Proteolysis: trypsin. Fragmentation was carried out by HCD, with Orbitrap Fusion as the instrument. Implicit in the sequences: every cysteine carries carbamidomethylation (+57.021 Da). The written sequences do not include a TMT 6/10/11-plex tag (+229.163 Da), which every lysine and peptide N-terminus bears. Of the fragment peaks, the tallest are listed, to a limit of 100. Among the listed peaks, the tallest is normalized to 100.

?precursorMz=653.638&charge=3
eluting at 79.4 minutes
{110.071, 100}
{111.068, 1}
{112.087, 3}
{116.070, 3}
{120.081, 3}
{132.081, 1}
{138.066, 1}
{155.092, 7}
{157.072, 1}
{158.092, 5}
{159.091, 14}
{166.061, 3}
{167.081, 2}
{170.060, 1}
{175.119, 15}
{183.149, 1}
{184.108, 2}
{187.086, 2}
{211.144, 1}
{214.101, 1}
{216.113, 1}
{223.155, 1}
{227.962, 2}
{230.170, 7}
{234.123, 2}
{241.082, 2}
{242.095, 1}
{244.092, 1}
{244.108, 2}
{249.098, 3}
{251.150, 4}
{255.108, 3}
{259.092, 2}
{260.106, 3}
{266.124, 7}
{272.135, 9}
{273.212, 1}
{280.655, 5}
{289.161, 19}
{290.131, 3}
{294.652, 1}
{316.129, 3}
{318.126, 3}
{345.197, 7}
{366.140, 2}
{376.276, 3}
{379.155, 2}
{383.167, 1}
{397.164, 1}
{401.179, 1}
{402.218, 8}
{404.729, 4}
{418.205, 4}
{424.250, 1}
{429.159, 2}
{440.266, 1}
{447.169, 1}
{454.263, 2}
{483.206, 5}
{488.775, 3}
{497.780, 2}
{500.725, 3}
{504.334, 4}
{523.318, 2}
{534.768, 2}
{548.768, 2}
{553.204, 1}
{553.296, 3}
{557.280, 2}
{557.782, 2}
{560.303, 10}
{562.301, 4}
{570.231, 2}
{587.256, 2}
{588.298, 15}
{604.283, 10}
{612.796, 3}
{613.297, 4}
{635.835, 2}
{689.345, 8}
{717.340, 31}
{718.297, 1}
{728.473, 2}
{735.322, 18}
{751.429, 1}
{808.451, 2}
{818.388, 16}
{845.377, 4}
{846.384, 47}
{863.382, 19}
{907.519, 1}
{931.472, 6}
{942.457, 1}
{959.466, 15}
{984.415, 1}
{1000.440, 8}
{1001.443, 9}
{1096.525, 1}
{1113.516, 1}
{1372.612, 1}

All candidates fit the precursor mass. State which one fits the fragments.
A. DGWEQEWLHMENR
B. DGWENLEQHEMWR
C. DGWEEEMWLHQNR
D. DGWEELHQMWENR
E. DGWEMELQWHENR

The answer is D. b and y ions matched to peaks: 7 for A, 5 for B, 8 for C, 18 for D and 7 for E.

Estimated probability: 99%
Assignments: 110.071 is immonium H | 112.087 is immonium R-17 | 158.092 is y1-17 | 159.091 is immonium W | 175.119 is y1 | 216.113 is internal GW-28 | 223.155 is internal LH-28 | 230.170 is tag ion | 241.082 is internal EE-18 | 244.092 is internal EN | 244.108 is internal GW | 251.150 is internal LH | 259.092 is internal EE | 260.106 is internal QM | 266.124 is internal HQ | 272.135 is y2-17 | 289.161 is y2 | 290.131 is internal MW-28 | 316.129 is internal WE | 318.126 is internal MW | 345.197 is b1 | 397.164 is internal HQM | 401.179 is y3-17 | 402.218 is b2 | 418.205 is y3 | 429.159 is internal MWE-18 | 447.169 is internal MWE | 500.725 is y7^2 | 548.768 is b7^2 | 560.303 is a3 | 587.256 is y4-17 | 588.298 is b3 | 604.283 is y4 | 612.796 is b8^2 | 613.297 is b8^2+i | 689.345 is a4 | 717.340 is b4 | 718.297 is y5-17 | 735.322 is y5 | 818.388 is a5 | 845.377 is y6-18 | 846.384 is b5 | 863.382 is y6 | 931.472 is a6 | 959.466 is b6 | 1000.440 is y7 | 1001.443 is y7+i | 1096.525 is b7 | 1113.516 is y8